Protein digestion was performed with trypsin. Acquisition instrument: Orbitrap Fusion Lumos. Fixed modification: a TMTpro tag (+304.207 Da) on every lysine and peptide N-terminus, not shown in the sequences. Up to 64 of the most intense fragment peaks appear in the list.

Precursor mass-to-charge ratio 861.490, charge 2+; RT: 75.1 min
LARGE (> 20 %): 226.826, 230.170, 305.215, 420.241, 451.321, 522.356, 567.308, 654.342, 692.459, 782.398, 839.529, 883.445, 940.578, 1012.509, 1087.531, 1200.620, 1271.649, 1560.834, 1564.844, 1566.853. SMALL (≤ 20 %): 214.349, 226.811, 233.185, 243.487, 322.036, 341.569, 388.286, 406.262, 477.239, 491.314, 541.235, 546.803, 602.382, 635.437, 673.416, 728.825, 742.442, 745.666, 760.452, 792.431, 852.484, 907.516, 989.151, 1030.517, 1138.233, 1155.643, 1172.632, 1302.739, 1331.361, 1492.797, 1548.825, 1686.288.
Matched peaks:
451.321 y1 +K
522.356 y2 +A
635.437 y3 +L
692.459 y4 +G
839.529 y5 +F
940.578 y6 +T
1302.739 y9 +FSQ
420.241 b1 +D
567.308 b2 +F
654.342 b3 +S
782.398 b4 +Q
883.445 b5 +T
1030.517 b6 +F
1087.531 b7 +G
1200.620 b8 +L
1271.649 b9 +A
1012.509 b6-H2O
852.484 precursor-H2O++
305.215 tag ion
Peptide call: DFSQTFGLAK, 99%
Mods: only the fixed ones; Elemental formula: C67[13C]14H126N14[15N]4O22; Calculated mass: 1720.9645 Da; Share of listed intensity explained: 52%; Cleavages seen: 9 of 9